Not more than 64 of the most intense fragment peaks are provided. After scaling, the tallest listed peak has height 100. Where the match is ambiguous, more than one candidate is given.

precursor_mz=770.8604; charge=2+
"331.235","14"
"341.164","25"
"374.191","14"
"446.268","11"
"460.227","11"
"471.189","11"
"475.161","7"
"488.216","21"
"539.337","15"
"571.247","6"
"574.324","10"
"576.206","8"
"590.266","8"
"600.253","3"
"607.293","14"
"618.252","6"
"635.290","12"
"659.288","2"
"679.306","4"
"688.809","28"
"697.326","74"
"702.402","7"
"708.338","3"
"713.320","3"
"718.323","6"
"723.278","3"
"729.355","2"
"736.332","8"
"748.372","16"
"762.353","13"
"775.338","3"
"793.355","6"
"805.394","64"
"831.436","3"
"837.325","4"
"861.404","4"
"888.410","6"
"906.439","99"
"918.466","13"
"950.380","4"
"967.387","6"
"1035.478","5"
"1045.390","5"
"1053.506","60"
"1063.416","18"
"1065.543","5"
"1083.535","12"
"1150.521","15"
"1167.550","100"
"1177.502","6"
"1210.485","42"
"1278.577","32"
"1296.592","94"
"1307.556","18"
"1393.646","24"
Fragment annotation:
331.24: y3
574.32: y5
748.37: y6
805.39: y7
906.44: y8
1053.51: y9
1167.55: y10
1296.59: y11
1393.65: y12
697.33: y12^2
488.22: b4
635.29: b5
736.33: b6
793.36: b7
1210.49: b10
1150.52: y10-17
1278.58: y11-18
688.81: y12-17^2
471.19: b4-17
618.25: b5-17
718.32: b6-18
775.34: b7-18
950.38: b8-17
607.29: a5
708.34: a6
762.35: precursor-17^2
475.16: internal GC(pam)QD
Proposed peptides: {"FPENFTGC(pam)QDLAK": 0.90}
Modifications: propionamide on C8; Chemical formula: C68H101N17O22S; Backbone bonds with an ion: 9 of 12

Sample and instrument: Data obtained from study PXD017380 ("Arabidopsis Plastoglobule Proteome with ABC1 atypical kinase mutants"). This one is from Arabidopsis thaliana. Thylakoids pelleted from leaf homogenate; plastoglobules released by sonication and floated on sucrose, lyophilized; SDS-PAGE, lanes cut into 7 or 9 slices, in-gel trypsin digestion; label-free nano-LC-MS/MS on Q Exactive. Experimental condition: strain: Col-0; time: 2.5 weeks growth; medium: soil, 16 hour photoperiod. The proteins were cleaved with trypsin. MS/MS acquired on Q Exactive.